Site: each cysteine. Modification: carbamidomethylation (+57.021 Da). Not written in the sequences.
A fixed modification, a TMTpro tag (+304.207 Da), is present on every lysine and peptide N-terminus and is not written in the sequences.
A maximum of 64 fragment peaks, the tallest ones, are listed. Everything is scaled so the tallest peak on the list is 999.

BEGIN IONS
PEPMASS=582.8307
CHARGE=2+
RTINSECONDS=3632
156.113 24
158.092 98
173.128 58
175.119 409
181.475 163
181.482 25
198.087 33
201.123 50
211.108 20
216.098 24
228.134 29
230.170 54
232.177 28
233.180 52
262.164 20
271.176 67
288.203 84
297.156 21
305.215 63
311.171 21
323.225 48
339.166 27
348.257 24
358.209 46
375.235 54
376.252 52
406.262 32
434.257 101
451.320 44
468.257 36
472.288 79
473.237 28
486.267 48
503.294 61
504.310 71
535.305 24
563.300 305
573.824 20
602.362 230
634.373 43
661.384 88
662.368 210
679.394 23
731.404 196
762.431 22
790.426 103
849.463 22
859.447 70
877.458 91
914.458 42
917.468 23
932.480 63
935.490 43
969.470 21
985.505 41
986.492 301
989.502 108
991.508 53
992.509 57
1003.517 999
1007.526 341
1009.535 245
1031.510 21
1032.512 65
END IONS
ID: EEVQSLR - 0.95
Mods: only the fixed ones
Chemical formula: C43[13C]7H86N12[15N]2O17
Matched intensity: 40%
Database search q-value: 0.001
Order not fixed by the main ion series: none
Peaks accounted for: 175.119 y1 +R | 288.203 y2 +L | 375.235 y3 +S | 503.294 y4 +Q | 602.362 y5 +V | 731.404 y6 +E | 434.257 b1 +E | 563.300 b2 +E | 662.368 b3 +V | 790.426 b4 +Q | 877.458 b5 +S | 158.092 y1-NH3 | 271.176 y2-NH3 | 358.209 y3-NH3 | 486.267 y4-NH3 | 859.447 b5-H2O | 406.262 a1 | 535.305 a2 | 634.373 a3 | 762.431 a4 | 849.463 a5 | 573.824 precursor-H2O++ | 305.215 tag ion

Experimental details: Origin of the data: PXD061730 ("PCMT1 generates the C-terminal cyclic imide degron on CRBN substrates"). The study's record names Homo sapiens and Mus musculus. Digestion protease: trypsin. For these measurements the instrument was Orbitrap Eclipse and fragmentation was done by HCD.